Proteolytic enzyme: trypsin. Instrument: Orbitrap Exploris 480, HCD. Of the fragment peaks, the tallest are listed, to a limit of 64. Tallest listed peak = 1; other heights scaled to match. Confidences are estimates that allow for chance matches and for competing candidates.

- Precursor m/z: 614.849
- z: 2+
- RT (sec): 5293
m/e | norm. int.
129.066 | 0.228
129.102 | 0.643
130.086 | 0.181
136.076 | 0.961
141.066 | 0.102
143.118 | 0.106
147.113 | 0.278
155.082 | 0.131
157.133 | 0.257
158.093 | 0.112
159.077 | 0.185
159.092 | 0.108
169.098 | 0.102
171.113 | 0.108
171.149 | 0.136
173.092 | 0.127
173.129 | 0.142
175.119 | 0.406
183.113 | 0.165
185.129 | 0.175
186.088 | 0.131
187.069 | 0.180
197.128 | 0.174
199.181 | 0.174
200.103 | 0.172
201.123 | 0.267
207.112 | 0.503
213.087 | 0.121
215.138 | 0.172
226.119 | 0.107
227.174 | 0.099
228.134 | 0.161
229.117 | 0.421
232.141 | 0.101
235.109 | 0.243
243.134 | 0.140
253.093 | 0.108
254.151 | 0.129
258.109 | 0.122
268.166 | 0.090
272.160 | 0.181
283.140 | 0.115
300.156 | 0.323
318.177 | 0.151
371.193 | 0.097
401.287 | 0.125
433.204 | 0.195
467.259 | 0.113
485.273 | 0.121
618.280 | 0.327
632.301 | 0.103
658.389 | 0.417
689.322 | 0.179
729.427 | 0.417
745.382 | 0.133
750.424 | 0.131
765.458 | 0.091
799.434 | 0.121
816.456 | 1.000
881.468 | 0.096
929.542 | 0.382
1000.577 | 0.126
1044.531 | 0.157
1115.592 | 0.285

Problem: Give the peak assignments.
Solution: y1-NH3 = 158.093, y1 = 175.119, int. AGA = 200.103, a2 = 201.123, b2 = 229.117, int. GAE = 258.109, a3 = 272.160, b3 = 300.156, int. GAEI = 371.193, y3 = 401.287, y6 = 658.389, y7 = 729.427, y8-NH3 = 799.434, y8 = 816.456, y9 = 929.542, y10 = 1000.577

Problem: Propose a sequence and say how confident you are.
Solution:
1. LN[Deamidated]ALSAGAEIIR, probability 0.98